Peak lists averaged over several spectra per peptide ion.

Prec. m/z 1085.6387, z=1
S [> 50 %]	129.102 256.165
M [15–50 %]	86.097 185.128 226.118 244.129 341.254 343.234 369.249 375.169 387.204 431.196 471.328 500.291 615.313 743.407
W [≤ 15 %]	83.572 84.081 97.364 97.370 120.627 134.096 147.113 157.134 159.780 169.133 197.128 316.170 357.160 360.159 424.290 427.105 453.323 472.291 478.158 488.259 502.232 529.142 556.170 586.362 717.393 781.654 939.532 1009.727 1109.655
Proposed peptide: IAALMDKPVK
Conf.: 99%
Organism: Escherichia coli
Peak annotations: 147.113 (y1) | 343.234 (y3) | 471.328 (y4) | 717.393 (y6) | 185.128 (b2) | 256.165 (b3) | 369.249 (b4) | 500.291 (b5) | 615.313 (b6) | 743.407 (b7) | 939.532 (b9) | 129.102 (y1-H2O) | 453.323 (y4-H2O) | 157.134 (a2) | 341.254 (a4) | 472.291 (a5) | 169.133 (int(PV-CO)) | 197.128 (int(PV)) | 244.129 (int(DK)) | 316.170 (int(ALM)) | 360.159 (int(LMD)) | 375.169 (int(MDK)) | 387.204 (int(AALM)) | 431.196 (int(ALMD)) | 488.259 (int(LMDK)) | 84.081 (immonium K-NH3) | 86.097 (immonium L/I)

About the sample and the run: Biological source: Escherichia coli. Fragmented by HCD.